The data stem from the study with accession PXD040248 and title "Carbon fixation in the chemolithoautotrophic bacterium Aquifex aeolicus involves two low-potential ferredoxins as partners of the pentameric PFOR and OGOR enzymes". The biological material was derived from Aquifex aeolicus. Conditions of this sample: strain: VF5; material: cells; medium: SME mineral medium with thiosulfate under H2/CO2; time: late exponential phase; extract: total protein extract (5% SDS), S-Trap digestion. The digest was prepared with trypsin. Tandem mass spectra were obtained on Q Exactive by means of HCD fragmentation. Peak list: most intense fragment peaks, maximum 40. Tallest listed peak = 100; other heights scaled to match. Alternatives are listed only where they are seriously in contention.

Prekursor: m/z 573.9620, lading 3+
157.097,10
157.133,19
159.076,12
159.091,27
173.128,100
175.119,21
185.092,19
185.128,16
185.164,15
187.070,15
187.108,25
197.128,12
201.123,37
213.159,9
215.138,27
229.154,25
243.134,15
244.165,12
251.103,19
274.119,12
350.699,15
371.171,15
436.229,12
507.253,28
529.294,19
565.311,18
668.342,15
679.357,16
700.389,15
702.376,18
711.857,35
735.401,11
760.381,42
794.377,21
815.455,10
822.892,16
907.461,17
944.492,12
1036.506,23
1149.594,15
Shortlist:
- SIPSWLELDKDNFR 0.99
Monoisotopic mass: 1718.8628 Da
Mass error: +0.8 ppm
Explained intensity: 62%
Bond coverage: 10 of 13
Taxon: Aquifex aeolicus
Neutral mass: 1718.864 Da
Order not fixed by the main ion series: S1-I2, K10-D11, N12-F13
Peak assignments:
ion	m/z
internal PS-CO	157.097
imm W	159.091
a2	173.128
y1	175.119
internal PS	185.092
b2	201.123
internal LE-CO	215.138
internal LE	243.134
internal SW	274.119
internal PSW	371.171
y3	436.229
y12+++	507.253
y10++	668.342
y5	679.357
y11++	711.857
y12++	760.381
y6	794.377
y7	907.461
y8	1036.506
y9	1149.594